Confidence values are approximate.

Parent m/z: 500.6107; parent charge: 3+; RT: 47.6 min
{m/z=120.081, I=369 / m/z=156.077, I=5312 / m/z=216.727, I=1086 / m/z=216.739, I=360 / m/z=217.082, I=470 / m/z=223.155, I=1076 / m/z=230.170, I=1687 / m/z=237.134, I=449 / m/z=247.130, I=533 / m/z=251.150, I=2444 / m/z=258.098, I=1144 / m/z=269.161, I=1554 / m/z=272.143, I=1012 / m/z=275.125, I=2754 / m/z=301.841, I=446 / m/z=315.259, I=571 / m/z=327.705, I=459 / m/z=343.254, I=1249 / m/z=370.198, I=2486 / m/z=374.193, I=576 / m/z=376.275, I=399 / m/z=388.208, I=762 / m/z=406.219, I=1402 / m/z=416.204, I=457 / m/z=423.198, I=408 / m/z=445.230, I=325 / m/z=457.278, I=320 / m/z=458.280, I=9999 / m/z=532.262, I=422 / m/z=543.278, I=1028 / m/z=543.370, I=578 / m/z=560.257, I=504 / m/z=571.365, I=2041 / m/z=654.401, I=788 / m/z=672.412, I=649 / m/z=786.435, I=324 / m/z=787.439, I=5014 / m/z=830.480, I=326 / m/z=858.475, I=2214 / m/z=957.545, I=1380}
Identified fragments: 156.08 is y1 +H, 269.16 is y2 +L, 406.22 is y3 +H, 543.28 is y4 +H, 272.14 is y4++, 343.25 is b1 +(tmt)-L, 458.28 is b2 +D, 571.37 is b3 +I, 672.41 is b4 +T, 787.44 is b5 +D, 858.48 is b6 +A, 957.55 is b7 +V, 251.15 is y2-H2O, 388.21 is y3-H2O, 654.40 is b4-H2O, 315.26 is a1, 543.37 is a3, 830.48 is a6, 217.08 is int. TD, 237.13 is int. VH, 247.13 is int. HH-CO, 275.13 is int. HH, 374.19 is int. VHH, 423.20 is int. DAVH, 445.23 is int. AVHH, 230.17 is cleaved tag
Best hit: (tmt)-LDITDAVHHLH
Posterior probability: 0.99
Alternative assignments: none close
Chemical formula: C64[13C]4H107N18[15N]O19
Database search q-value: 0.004
Source protein: Hemocyanin type 1 (A0A7R6RYX0)
Position in protein: 3276-3286
Termini: one end was not made by the enzyme
Residues whose order the peaks leave open: none

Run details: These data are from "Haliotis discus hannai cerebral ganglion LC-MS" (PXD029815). Species: Haliotis discus hannai. Sample details: run type: fraction series; material: cerebral ganglion; time of day: 00:00 (group D) and 12:00 (group L) mixed in TMT set. The digesting enzyme was trypsin. How were the spectra acquired? On LTQ FT, using HCD.